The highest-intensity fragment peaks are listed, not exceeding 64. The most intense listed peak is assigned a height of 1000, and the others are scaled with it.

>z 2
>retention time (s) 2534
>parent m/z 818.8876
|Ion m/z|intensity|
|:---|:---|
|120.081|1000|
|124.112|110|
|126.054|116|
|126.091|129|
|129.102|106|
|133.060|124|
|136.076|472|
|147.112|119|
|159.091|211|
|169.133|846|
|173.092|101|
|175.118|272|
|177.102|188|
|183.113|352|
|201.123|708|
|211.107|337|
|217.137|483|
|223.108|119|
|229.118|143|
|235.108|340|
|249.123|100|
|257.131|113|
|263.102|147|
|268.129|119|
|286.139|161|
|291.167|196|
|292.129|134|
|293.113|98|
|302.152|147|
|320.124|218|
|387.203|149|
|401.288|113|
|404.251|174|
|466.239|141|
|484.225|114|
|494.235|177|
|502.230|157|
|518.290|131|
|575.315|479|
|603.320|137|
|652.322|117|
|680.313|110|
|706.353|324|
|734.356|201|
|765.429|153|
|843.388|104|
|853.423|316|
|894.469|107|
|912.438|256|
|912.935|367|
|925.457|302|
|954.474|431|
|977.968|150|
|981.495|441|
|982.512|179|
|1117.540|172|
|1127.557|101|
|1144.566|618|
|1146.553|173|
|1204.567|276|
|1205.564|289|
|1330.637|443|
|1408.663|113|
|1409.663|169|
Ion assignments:
* 147.112 = y1
* 291.167 = y3
* 404.251 = y4
* 518.290 = y5
* 575.315 = y6
* 706.353 = y7
* 853.423 = y8
* 954.474 = y9
* 1117.540 = y10
* 1204.567 = y11
* 1408.663 = y13
* 229.118 = b2
* 286.139 = b3
* 129.102 = y1-18
* 211.107 = b2-18
* 268.129 = b3-18
* 502.230 = b5-18
* 201.123 = a2
* 292.129 = internal GFS
* 120.081 = imm. F
* 136.076 = imm. Y
* 1205.564 = y11+i
* 1409.663 = y13+i
Best match: EVGFSYTFMGNLGSK
Certainty: 99%
Competing matches: none found
Chemical formula: C74H109N17O23S | Calculated monoisotopic mass: 1635.7603 Da | Precursor mass error: +0.2 ppm | Explained intensity: 42% | Bond coverage: 12 of 14 | Protein match: Apolipophorins (apolpp, Q9V496) | Position in protein: 2014-2028 | Species: Drosophila melanogaster | Precursor neutral mass: 1635.761 Da | Residues the ladder does not order: E1-V2, G13-S14

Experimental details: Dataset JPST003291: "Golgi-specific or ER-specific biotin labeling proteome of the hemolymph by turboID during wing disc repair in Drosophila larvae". Sample source (organism): Drosophila melanogaster. Sample details: material: larval hemolymph; genotype: fat body Mgat2-V5-TurboID (Golgi-targeted); treatment: wing disc ablation. The proteins underwent trypsin digestion. Instrument = Q Exactive; fragmentation = HCD.